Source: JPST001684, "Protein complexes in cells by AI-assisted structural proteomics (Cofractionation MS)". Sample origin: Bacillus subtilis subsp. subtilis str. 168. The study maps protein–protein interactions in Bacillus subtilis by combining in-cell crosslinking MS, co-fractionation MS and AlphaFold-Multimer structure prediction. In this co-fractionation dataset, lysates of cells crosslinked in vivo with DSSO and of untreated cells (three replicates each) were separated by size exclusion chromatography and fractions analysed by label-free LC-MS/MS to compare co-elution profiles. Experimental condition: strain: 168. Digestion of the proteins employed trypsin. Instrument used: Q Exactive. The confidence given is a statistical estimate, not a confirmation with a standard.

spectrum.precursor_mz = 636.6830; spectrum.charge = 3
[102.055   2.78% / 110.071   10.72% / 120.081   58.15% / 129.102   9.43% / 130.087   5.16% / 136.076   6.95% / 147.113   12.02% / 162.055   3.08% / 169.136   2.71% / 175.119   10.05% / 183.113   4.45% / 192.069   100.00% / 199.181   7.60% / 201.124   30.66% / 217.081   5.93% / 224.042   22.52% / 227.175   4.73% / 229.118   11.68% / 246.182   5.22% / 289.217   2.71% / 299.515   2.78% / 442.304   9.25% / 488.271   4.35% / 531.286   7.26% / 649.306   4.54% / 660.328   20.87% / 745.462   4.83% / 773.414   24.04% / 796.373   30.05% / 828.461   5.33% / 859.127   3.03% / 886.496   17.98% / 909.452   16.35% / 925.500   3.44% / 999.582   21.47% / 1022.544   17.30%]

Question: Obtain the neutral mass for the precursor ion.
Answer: Evaluating 3 × (m/z − 1.00728) gives 1907.027 Da.

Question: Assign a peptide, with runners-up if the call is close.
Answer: NRYTNFILIIEEINR
Estimated confidence: 99%

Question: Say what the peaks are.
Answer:
immonium E 102.055
immonium F 120.081
immonium Y 136.076
y1 175.119
int IL-CO 199.181
int IL 227.175
y4 531.286
b5 649.306
y5 660.328
y6 773.414
b6 796.373
y7 886.496
b7 909.452
y8 999.582
b8 1022.544

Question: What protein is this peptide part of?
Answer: Type II restriction enzyme BsuMI component YdiS (ydiS, O34885), residues 131 to 145.

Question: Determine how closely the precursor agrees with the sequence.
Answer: The error is +0.4 ppm relative to the theoretical m/z of 636.6828.

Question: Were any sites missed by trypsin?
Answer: The sequence shows 1: after R2.

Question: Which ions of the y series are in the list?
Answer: y1, y4, y5, y6, y7 and y8.